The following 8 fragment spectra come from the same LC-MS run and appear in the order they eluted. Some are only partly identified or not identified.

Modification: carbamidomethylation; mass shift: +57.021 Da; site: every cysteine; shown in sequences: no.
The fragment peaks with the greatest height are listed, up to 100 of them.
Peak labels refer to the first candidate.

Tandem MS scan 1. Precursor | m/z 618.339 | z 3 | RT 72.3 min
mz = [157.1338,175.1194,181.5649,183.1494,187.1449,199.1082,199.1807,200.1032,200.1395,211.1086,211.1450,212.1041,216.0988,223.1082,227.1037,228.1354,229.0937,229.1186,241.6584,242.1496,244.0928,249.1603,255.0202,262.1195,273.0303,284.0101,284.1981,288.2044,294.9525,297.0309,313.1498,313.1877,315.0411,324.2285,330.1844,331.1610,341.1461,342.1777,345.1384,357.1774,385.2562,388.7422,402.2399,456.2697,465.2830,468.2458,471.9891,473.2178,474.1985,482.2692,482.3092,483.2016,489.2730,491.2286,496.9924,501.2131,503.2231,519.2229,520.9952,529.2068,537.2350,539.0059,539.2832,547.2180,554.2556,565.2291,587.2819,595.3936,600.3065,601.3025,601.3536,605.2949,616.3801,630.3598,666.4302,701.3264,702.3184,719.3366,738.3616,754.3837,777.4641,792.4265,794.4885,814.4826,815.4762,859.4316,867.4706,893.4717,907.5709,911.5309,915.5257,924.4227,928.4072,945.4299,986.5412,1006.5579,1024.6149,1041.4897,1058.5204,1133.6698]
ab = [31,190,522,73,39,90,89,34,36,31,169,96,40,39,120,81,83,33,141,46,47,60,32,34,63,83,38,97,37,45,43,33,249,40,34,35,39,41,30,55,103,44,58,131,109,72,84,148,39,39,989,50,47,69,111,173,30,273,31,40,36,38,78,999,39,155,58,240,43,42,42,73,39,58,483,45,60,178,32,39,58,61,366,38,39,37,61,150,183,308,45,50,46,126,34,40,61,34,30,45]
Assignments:
  175.1194 y1+
  200.1395 a2+
  211.1086 b2-NH3+
  228.1354 b2+
  241.6584 y4++
  288.2044 y2+
  313.1877 int(IQA)
  341.1461 int(NPE)
  345.1384 int(NET)
  357.1774 b3+
  385.2562 y3+
  465.2830 y4-NH3+
  468.2458 int(PEIQ)
  482.3092 y4+
  539.2832 int(PEIQA)
  587.2819 b5-H2O+
  595.3936 y5+
  605.2949 b5+
  666.4302 y6+
  701.3264 b6-H2O+
  719.3366 b6+
  777.4641 y7-NH3+
  794.4885 y7+
  907.5709 y8+
  928.4072 b8-NH3+
  945.4299 b8+
  1041.4897 b9-NH3+
  1058.5204 b9+
  1133.6698 y10+
Top hit: LNETFNPEIQALPPLR picked at isotope +1
Assignment confidence: confident, 99%
Other possibilities: n/a

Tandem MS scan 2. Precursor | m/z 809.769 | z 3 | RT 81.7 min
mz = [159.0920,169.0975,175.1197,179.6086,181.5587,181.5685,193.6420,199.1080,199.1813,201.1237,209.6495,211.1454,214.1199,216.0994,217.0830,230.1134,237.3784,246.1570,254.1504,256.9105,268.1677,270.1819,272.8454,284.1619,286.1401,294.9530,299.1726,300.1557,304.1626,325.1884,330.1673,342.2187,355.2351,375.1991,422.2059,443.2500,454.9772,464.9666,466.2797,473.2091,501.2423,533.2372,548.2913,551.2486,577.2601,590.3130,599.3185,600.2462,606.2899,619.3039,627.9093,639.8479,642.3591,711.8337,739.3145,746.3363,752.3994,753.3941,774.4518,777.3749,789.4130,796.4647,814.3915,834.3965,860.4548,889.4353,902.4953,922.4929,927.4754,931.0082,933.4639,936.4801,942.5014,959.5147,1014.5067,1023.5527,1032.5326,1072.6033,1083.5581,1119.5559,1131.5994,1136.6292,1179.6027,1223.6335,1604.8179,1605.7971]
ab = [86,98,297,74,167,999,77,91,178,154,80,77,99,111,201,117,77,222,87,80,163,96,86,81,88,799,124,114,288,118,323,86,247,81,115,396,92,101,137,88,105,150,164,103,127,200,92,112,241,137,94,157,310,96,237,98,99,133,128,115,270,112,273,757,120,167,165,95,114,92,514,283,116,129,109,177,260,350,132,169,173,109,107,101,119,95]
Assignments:
  175.1197 y1+
  217.0830 b2+
  304.1626 y2+
  330.1673 b3+
  443.2500 b4+
  619.3039 y5+
  789.4130 y6+
  902.4953 y7+
  927.4754 y16-H2O++
  936.4801 y16++
  1072.6033 y9+
Top hit: SEILIPK(ac)GCDSIGLIK(ac)TVDER
Assignment confidence: probable, 85%
Other possibilities: n/a

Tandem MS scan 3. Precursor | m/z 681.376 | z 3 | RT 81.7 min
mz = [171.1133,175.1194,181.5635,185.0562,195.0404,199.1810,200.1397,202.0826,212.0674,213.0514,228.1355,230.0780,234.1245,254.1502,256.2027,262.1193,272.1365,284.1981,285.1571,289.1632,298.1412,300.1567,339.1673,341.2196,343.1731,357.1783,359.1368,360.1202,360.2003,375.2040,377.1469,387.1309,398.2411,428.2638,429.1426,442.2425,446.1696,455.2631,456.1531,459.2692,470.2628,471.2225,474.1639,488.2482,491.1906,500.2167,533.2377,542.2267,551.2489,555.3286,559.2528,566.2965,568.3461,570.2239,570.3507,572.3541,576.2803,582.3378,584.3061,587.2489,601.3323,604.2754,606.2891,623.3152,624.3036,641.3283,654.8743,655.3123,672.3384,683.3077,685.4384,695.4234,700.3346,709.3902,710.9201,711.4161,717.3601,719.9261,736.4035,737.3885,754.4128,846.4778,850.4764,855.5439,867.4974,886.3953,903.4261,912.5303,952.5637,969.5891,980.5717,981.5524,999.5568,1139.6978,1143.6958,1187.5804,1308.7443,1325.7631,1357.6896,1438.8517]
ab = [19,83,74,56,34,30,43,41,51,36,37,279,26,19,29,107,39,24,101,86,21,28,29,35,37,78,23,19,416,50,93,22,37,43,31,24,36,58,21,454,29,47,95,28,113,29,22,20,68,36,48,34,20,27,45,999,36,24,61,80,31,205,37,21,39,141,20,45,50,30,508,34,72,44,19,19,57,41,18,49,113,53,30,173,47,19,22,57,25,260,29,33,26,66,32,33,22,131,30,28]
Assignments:
  171.1133 int(LG)
  175.1194 y1+
  200.1397 int(NL-CO)
  202.0826 a2+
  212.0674 b2-H2O+
  213.0514 b2-NH3+
  228.1355 int(NL)
  230.0780 b2+
  234.1245 int(NF-CO)
  256.2027 int(K(ac)I-CO)
  262.1193 int(NF)
  272.1365 y2-NH3+
  284.1981 int(K(ac)I)
  285.1571 int(K(ac)N)
  289.1632 y2+
  300.1567 int(EK(ac))
  339.1673 int(GEK(ac)-H2O)
  341.2196 int(NLL)
  343.1731 y3-NH3+
  357.1783 int(GEK(ac))
  359.1368 b3-H2O+
  360.1202 b3-NH3+
  360.2003 y3+
  375.2040 int(FNL)
  377.1469 b3+
  398.2411 int(NK(ac)I)
  442.2425 y4-NH3+
  455.2631 int(K(ac)NK(ac))
  459.2692 y4+
  470.2628 int(LGEK(ac))
  471.2225 int(GEK(ac)N)
  474.1639 b4-NH3+
  491.1906 b4+
  555.3286 y5-NH3+
  568.3461 int(K(ac)NK(ac)I)
  570.3507 y9++
  572.3541 y5+
  576.2803 a5+
  584.3061 int(EK(ac)NK(ac))
  587.2489 b5-NH3+
  604.2754 b5+
  654.8743 y11-NH3++
  685.4384 y6+
  700.3346 b6-NH3+
  710.9201 y12-H2O++
  711.4161 y12-NH3++
  717.3601 b6+
  719.9261 y12++
  855.5439 y7+
  886.3953 b8-NH3+
  903.4261 b8+
  952.5637 y8-NH3+
  969.5891 y8+
  1139.6978 y9+
  1187.5804 b10+
  1308.7443 y11-NH3+
  1325.7631 y11+
  1357.6896 b11+
  1438.8517 y12+
Top hit: DNFNLLGEK(ac)NK(ac)ILVANR
Assignment confidence: probable, 90%
Other possibilities: n/a

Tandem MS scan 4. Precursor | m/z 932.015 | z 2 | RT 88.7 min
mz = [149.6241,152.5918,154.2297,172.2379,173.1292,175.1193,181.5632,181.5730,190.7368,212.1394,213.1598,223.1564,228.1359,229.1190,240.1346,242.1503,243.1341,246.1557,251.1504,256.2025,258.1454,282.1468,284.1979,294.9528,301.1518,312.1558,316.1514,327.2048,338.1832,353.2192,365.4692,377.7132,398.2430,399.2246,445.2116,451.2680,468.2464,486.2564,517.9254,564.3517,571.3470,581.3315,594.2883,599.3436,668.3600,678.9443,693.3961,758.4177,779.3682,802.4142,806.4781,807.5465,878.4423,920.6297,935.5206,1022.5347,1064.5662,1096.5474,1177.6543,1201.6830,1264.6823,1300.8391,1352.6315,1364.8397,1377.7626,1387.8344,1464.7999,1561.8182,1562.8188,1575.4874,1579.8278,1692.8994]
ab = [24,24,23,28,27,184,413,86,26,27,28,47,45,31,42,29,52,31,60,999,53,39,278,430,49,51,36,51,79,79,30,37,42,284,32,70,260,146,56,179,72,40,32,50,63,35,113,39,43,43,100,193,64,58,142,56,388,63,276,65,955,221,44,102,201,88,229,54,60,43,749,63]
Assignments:
  175.1193 y1+
  229.1190 int(ID)
  243.1341 int(IE)
  256.2025 a2+
  284.1979 b2+
  316.1514 int(IDS)
  338.1832 y2+
  399.2246 b3+
  451.2680 y3+
  468.2464 b4-H2O+
  486.2564 b4+
  564.3517 y4+
  571.3470 a5+
  581.3315 b5-H2O+
  599.3436 b5+
  668.3600 b6-H2O+
  693.3961 y5+
  806.4781 y6+
  935.5206 y7+
  1064.5662 y8+
  1177.6543 y9+
  1264.6823 y10+
  1377.7626 y11+
  1464.7999 y12+
  1561.8182 y13-H2O+
  1562.8188 y13-H2O+ M+1
  1579.8278 y13+
  1692.8994 y14+
Top hit: K(ac)IDSLSIEELELLYR
Assignment confidence: confident, 99%
Other possibilities: n/a

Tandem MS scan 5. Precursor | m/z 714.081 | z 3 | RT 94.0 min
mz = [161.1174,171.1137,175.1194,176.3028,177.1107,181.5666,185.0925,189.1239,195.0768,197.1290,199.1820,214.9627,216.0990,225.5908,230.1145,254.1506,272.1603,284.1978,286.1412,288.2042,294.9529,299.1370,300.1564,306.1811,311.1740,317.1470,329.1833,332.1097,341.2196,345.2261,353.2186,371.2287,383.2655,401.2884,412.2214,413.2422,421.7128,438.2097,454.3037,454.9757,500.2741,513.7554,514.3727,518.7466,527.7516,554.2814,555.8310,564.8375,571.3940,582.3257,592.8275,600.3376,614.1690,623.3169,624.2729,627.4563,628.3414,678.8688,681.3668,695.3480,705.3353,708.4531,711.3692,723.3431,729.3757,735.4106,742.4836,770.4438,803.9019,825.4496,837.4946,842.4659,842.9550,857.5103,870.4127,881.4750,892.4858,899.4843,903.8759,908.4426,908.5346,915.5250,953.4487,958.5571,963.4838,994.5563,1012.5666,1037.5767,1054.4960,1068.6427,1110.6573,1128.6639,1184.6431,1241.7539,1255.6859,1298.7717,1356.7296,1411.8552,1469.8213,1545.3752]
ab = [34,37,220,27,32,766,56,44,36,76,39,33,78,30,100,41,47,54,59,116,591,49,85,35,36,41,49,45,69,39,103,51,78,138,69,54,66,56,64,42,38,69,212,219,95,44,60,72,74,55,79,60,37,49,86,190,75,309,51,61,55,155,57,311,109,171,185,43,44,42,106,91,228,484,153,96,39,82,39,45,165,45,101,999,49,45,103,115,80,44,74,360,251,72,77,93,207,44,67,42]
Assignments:
  175.1194 y1+
  230.1145 b2+
  284.1978 int(LGL)
  288.2042 y2+
  299.1370 b3-H2O+
  300.1564 int(ELG)
  311.1740 int(QSL-H2O)
  317.1470 b3+
  329.1833 int(QSL)
  332.1097 int(TDD)
  341.2196 int(GLK(ac))
  353.2186 int(SLK(ac)-H2O)
  371.2287 int(SLK(ac))
  401.2884 y3+
  412.2214 b4-H2O+
  413.2422 int(LK(ac)E)
  454.3037 int(LGLK(ac))
  500.2741 int(SLK(ac)E)
  514.3727 y4+
  555.8310 y9-H2O++
  564.8375 y9++
  582.3257 b5-H2O+
  600.3376 b5+
  627.4563 y5+
  711.3692 b6-H2O+
  729.3757 b6+
  742.4836 y6+
  842.4659 b7+
  857.5103 y7+
  881.4750 b8-H2O+
  899.4843 b8+
  958.5571 y8+
  994.5563 b9-H2O+
  1012.5666 b9+
  1110.6573 y9-H2O+
  1128.6639 y9+
  1241.7539 y10+
  1298.7717 y11+
  1411.8552 y12+
Top hit: TQSLK(ac)ELGLK(ac)TDDLLLIR
Assignment confidence: probable, 90%
Other possibilities: n/a

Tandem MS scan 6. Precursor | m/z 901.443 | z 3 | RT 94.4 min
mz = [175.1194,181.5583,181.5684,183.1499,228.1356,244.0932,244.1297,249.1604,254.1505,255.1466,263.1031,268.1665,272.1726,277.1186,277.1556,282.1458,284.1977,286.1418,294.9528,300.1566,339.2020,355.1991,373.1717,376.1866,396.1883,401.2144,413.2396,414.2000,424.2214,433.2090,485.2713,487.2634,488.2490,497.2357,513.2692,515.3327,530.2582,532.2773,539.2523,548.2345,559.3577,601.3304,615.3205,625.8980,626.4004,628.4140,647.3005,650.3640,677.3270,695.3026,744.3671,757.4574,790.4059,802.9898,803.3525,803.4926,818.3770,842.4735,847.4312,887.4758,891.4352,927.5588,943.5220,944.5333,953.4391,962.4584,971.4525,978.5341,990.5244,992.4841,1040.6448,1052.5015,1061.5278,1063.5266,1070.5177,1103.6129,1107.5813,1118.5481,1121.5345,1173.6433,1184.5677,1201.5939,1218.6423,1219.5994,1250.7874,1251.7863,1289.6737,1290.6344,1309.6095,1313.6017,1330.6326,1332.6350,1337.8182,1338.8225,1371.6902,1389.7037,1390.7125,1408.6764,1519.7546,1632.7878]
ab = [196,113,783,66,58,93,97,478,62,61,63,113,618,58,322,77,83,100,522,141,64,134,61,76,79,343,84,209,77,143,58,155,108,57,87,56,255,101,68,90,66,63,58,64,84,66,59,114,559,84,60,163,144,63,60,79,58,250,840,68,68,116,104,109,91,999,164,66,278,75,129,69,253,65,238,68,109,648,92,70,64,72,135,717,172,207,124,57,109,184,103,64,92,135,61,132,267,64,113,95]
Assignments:
  175.1194 y1+
  244.0932 int(NE)
  249.1604 a2+
  255.1466 y2-NH3+
  263.1031 int(FD)
  272.1726 y2+
  277.1186 int(FE)
  277.1556 b2+
  282.1458 int(EK(ac)-H2O)
  286.1418 int(DK(ac))
  300.1566 int(EK(ac))
  373.1717 int(TGVD)
  376.1866 int(LFD)
  396.1883 int(NEK(ac)-H2O)
  401.2144 y3+
  414.2000 int(NEK(ac))
  424.2214 b3+
  433.2090 int(FDK(ac))
  513.2692 int(K(ac)VNE)
  530.2582 y4+
  532.2773 int(FDK(ac)V)
  539.2523 b4+
  548.2345 int(DFDK(ac))
  677.3270 y5+
  790.4059 y6+
  847.4312 y7+
  953.4391 b7-H2O+
  962.4584 y8+
  971.4525 b7+
  1052.5015 b8-H2O+
  1061.5278 y9+
  1070.5177 b8+
  1118.5481 y10+
  1184.5677 b9+
  1201.5939 y11-H2O+
  1219.5994 y11+
  1313.6017 b10+
  1371.6902 y12-H2O+
  1389.7037 y12+
  1632.7878 y14+
Top hit: YLFDFDK(ac)VNEK(ac)TGVDGLFEEPR
Assignment confidence: probable, 90%
Other possibilities: n/a

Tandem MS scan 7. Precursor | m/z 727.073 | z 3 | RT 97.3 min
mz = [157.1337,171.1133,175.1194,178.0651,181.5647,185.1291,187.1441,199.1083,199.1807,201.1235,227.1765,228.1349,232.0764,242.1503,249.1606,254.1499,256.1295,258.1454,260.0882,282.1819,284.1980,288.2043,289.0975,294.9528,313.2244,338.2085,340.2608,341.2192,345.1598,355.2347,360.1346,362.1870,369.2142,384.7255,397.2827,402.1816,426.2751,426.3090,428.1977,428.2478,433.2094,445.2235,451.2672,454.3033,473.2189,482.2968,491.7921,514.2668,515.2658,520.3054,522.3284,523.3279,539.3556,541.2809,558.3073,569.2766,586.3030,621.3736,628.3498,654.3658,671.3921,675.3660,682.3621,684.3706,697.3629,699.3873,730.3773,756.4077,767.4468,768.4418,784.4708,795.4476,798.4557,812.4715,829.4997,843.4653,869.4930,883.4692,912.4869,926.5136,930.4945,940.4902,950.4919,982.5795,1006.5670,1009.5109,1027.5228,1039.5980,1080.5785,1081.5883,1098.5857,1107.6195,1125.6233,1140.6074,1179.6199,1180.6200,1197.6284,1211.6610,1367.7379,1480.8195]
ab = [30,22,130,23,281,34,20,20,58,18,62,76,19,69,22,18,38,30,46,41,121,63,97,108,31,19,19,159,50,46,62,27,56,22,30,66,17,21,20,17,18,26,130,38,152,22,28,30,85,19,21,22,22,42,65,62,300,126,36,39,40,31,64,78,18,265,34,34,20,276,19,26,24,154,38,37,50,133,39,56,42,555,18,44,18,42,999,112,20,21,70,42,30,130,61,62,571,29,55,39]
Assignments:
  157.1337 a2+
  171.1133 int(GL)
  175.1194 y1+
  185.1291 b2+
  199.1807 int(LI-CO)
  201.1235 int(LS)
  227.1765 int(LI)
  228.1349 int(K(ac)G)
  232.0764 int(AC)
  242.1503 int(QL)
  258.1454 int(GLS)
  260.0882 int(SGD)
  284.1980 int(LK(ac))
  288.2043 y2+
  289.0975 int(CQ)
  340.2608 int(LIL)
  341.2192 int(LK(ac)G)
  345.1598 b3+
  355.2347 int(QLI)
  360.1346 int(ACQ)
  384.7255 y5++
  397.2827 int(ILK(ac))
  402.1816 int(CQL)
  428.2478 int(K(ac)GLS)
  433.2094 int(DFK(ac))
  445.2235 a4+
  451.2672 y3+
  454.3033 int(ILK(ac)G)
  473.2189 b4+
  491.7921 b8++
  514.2668 y8++
  515.2658 int(CQLI)
  520.3054 b9++
  558.3073 a5+
  569.2766 b5-NH3+
  586.3030 b5+
  621.3736 y4+
  671.3921 a6+
  675.3660 y11-H2O++
  682.3621 b6-NH3+
  684.3706 y11++
  699.3873 b6+
  768.4418 y5+
  795.4476 b7-NH3+
  812.4715 b7+
  883.4692 y6+
  940.4902 y7+
  982.5795 b8+
  1009.5109 y8-H2O+
  1027.5228 y8+
  1039.5980 b9+
  1140.6074 y9+
  1179.6199 y10-H2O+
  1180.6200 y10-H2O+ M+1
  1197.6284 y10+
  1367.7379 y11+
  1480.8195 y12+
Top hit: LACQLILK(ac)GLSGDFK(ac)YLR
Assignment confidence: probable, 90%
Other possibilities: n/a

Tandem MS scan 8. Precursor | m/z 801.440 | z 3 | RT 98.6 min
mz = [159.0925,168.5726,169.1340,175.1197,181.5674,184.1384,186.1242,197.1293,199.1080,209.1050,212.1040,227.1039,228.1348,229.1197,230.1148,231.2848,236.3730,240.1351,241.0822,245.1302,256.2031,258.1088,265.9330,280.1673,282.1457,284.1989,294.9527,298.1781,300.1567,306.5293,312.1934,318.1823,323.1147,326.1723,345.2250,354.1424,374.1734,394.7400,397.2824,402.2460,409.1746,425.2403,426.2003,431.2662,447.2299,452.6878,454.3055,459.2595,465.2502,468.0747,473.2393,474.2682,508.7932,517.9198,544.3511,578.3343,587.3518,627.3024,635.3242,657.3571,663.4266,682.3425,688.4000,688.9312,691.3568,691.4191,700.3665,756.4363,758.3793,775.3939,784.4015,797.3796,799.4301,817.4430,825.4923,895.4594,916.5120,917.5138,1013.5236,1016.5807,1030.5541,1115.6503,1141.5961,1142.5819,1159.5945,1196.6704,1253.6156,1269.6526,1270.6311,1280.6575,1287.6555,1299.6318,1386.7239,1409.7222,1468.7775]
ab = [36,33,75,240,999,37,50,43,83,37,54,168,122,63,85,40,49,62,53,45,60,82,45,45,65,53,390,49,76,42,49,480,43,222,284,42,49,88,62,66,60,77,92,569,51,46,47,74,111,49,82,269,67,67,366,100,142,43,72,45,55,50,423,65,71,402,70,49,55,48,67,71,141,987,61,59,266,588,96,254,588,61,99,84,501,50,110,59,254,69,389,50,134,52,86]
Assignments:
  175.1197 y1+
  199.1080 int(PE-CO)
  227.1039 int(PE)
  228.1348 int(VQ)
  229.1197 int(EV)
  230.1148 int(QE-CO)
  245.1302 int(FP)
  256.2031 int(K(ac)L-CO)
  258.1088 int(QE)
  282.1457 int(EK(ac)-H2O)
  284.1989 int(K(ac)L)
  300.1567 int(EK(ac))
  318.1823 b2+
  326.1723 int(PEV)
  345.2250 y2+
  374.1734 int(FPE)
  394.7400 b6++
  397.2824 int(K(ac)LI)
  425.2403 int(PEVV)
  431.2662 b3+
  459.2595 b7++
  473.2393 int(FPEV)
  474.2682 y3+
  508.7932 b8++
  544.3511 b4+
  587.3518 y4+
  635.3242 y10-H2O++
  663.4266 a5+
  682.3425 int(PEVVQE)
  688.4000 y5+
  691.4191 b5+
  799.4301 y6-H2O+
  817.4430 y6+
  916.5120 y7+
  917.5138 b7+
  1013.5236 y8-NH3+
  1016.5807 b8+
  1030.5541 y8+
  1115.6503 b9+
  1141.5961 y9-H2O+
  1159.5945 y9+
  1269.6526 y10-H2O+
  1270.6311 y10-NH3+
  1287.6555 y10+
  1386.7239 y11+
  1468.7775 b12-H2O+
Top hit: FK(ac)LIFPEVVQENVETLEK(ac)R
Assignment confidence: likely, 80%
Other possibilities: (ac)-FKLIFPEVVQENVETLEK(ac)R - unlikely, 5%
Same sequence; the site is what is uncertain.

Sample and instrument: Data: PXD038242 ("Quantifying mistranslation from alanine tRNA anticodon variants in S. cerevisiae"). Derived from Saccharomyces cerevisiae. Recorded for this sample: material: cells; medium: medium lacking leucine and uracil. The proteins underwent trypsin digestion. Fragment spectra were generated by HCD and measured on Orbitrap Eclipse.